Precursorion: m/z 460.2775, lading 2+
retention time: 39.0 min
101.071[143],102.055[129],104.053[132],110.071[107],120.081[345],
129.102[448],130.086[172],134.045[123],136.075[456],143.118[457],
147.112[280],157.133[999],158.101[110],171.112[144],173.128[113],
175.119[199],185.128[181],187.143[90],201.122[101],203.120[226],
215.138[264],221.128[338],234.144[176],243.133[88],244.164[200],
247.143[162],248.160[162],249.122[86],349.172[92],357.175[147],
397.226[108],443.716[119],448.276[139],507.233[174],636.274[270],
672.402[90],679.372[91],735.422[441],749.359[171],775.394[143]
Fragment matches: y(1) +K = 147.11, y(2) +T = 248.16, y(4) +SL = 448.28, y(7) +SSI = 735.42, b(2) +AI = 185.13, y(1)-H2O = 129.10, y(1)-NH3 = 130.09, a(2) = 157.13, a(3) = 244.16
Top hit: AISSISLTK - 98%
Modifications: none
Calculated mass: 918.5386 Da
Bonds covered: 4 of 8
Protein's organism: Drosophila melanogaster
Order not fixed by the main ion series: A1-I2, S3-I5, S6-L7

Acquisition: Sample: Drosophila melanogaster. The protease here was trypsin. MS2 spectra: HCD, acquired on Q Exactive.